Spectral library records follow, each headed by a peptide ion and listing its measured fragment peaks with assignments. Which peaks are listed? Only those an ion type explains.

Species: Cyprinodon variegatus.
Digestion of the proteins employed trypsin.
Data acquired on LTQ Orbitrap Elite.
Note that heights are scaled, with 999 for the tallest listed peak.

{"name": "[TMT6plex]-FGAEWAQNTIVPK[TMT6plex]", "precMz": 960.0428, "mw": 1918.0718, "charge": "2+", "masses": [1446.758, 1234.605, 1133.545, 1019.512, 891.453, 820.414, 792.422, 634.339, 606.344, 572.394, 505.296, 477.303, 473.329, 434.260, 377.238, 376.276, 349.244, 230.170, 159.092], "heights": [65, 104, 86, 273, 370, 306, 156, 601, 105, 162, 149, 91, 999, 94, 132, 162, 79, 673, 133], "assignment": ["b11", "b9", "b8", "b7", "b6", "b5", "a5", "b4", "a4", "y3", "b3", "a3", "y2", "b2", "b1", "y1", "a1", "tag ion", "Imm-W"]}
Confidence: 0.99

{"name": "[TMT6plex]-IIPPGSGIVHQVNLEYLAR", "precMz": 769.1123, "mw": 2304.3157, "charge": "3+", "masses": [1242.660, 1105.603, 1088.565, 1063.667, 977.540, 964.601, 878.471, 851.518, 522.302, 519.281, 509.272, 456.339, 428.344, 396.188, 365.194, 343.255, 342.178, 315.260, 266.125, 246.157, 230.170, 228.135, 175.119, 110.071], "heights": [291, 477, 83, 113, 329, 127, 160, 279, 108, 54, 177, 999, 55, 107, 63, 429, 73, 152, 88, 58, 372, 95, 219, 563], "assignment": ["y10", "y9", "y9-NH3", "b9", "y8", "b8", "y7", "b7", "y4", "int. LEYL", "int. PPGSGI", "b2", "a2", "int. PPGSG", "int. VHQ", "b1", "int. QVN", "a1", "int. HQ", "y2", "tag ion", "int. QV", "y1", "Imm-H"]}
Confidence: 0.99

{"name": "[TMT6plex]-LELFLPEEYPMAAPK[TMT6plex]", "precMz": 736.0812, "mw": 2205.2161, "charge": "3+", "masses": [845.532, 843.490, 732.448, 704.456, 615.402, 585.380, 557.387, 544.365, 473.328, 472.296, 376.274, 356.147, 343.255, 300.138, 230.170, 229.101, 227.103, 201.106, 199.108, 136.076], "heights": [666, 180, 971, 101, 141, 500, 48, 133, 999, 399, 196, 180, 57, 189, 266, 156, 227, 170, 163, 250], "assignment": ["b5", "y6", "b4", "a4", "y4", "b3", "a3", "y3", "y2", "b2", "y1", "int. PEE", "b1", "int. PMA", "tag ion", "int. PM", "int. PE", "int. PM-CO", "int. PE-CO", "Imm-Y"]}
Confidence: 0.99

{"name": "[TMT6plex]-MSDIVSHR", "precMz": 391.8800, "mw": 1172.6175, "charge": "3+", "masses": [563.269, 498.278, 448.243, 430.232, 399.210, 382.183, 361.210, 333.216, 312.178, 295.152, 230.170, 225.098, 197.104, 175.119, 158.093, 110.071], "heights": [999, 181, 114, 60, 320, 98, 99, 54, 66, 92, 300, 122, 33, 232, 64, 223], "assignment": ["b3", "y4", "b2", "b2-H2O", "y3", "y3-NH3", "b1", "a1", "y2", "y2-NH3", "tag ion", "int. SH", "int. SH-CO", "y1", "y1-NH3", "Imm-H"]}
Confidence: 0.99